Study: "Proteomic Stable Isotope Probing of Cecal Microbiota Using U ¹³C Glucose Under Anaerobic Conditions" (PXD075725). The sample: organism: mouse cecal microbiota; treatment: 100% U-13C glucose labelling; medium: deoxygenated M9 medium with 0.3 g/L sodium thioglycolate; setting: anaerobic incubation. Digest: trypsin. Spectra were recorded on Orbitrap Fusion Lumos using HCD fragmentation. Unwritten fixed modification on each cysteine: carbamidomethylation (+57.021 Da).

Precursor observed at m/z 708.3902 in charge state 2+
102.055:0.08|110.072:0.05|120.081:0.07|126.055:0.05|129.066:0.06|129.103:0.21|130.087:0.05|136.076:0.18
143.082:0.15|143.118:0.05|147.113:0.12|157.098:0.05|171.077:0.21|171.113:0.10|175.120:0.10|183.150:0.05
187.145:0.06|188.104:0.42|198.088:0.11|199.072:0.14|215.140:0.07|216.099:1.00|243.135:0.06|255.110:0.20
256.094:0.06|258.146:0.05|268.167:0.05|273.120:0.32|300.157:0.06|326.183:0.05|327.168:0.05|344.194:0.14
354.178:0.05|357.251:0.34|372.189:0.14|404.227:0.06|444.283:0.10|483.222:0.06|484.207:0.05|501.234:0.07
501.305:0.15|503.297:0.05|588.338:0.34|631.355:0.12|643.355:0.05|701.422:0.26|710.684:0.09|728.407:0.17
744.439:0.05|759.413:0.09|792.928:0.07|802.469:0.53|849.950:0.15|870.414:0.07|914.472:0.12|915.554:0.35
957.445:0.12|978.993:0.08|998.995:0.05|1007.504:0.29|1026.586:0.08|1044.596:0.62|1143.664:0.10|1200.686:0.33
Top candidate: NTGVELTLSGSPIK
Posterior probability: 99%
Formula: C61H106N16O22
Share of listed intensity explained: 70%
Bonds covered: 11 of 13
Stretches of unproven order: N1-T2, P12-I13
Peaks accounted for: 147.113 [y1], 357.251 [y3], 444.283 [y4], 501.305 [y5], 588.338 [y6], 701.422 [y7], 802.469 [y8], 915.554 [y9], 1044.596 [y10], 1143.664 [y11], 1200.686 [y12], 216.099 [b2], 273.120 [b3], 372.189 [b4], 501.234 [b5], 129.103 [y1-H2O], 130.087 [y1-NH3], 1026.586 [y10-H2O], 198.088 [b2-H2O], 199.072 [b2-NH3], 255.110 [b3-H2O], 256.094 [b3-NH3], 354.178 [b4-H2O], 483.222 [b5-H2O], 484.207 [b5-NH3], 188.104 [a2], 344.194 [a4], 157.098 [int(GV)], 187.145 [int(LT-CO)], 215.140 [int(LT)], 243.135 [int(EL)], 258.146 [int(TGV)], 102.055 [immonium E]